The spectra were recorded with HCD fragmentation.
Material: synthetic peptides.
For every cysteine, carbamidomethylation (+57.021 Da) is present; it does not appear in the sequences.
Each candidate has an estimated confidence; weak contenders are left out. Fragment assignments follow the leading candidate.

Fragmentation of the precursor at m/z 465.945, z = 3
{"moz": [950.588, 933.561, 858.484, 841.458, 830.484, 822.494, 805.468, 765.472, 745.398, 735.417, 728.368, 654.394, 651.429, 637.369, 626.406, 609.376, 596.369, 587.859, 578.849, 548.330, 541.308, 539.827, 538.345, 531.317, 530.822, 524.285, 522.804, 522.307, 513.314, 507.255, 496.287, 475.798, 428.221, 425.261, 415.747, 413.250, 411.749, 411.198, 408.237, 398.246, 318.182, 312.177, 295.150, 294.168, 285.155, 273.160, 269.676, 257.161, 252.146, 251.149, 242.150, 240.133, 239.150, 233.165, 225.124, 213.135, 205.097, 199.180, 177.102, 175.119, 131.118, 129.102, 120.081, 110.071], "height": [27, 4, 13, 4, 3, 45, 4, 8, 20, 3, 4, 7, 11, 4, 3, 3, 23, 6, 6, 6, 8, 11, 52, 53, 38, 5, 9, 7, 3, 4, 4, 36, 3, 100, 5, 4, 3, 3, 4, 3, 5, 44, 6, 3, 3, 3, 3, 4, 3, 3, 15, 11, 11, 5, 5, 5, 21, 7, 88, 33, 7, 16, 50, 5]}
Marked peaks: y1 +R = 175.119, y2 +H = 312.177, y3 +I = 425.261, y3(2+) = 213.135, y4 +L = 538.345, y4(2+) = 269.676, y5 +L = 651.429, y6 +N = 765.472, y7 +G = 822.494, y7(2+) = 411.749, y8 +K = 950.588, y8(2+) = 475.798, y9(2+) +Q = 539.827, y10(2+) +I = 596.369, b2 +GF = 205.097, b3 +I = 318.182, b7 = 745.398, b8 +L = 858.484, y2-H2O = 294.168, y2-NH3 = 295.150, y3-NH3 = 408.237, y7-NH3 = 805.468, y8-NH3 = 933.561, y9-NH3(2+) = 531.317, y10-NH3(2+) = 587.859, b7-NH3 = 728.368, b8-NH3 = 841.458, a2 = 177.102, a8 = 830.484, internal IQ = 242.150, internal IH = 251.149, internal QK = 257.161, internal GNL = 285.155, internal KGNL = 413.250, imm. H = 110.071, imm. F = 120.081
Possible sequences: {"GFIQKGNLLIHR": "99%"}
Explained intensity: 79%
Backbone bonds with an ion: 10 of 11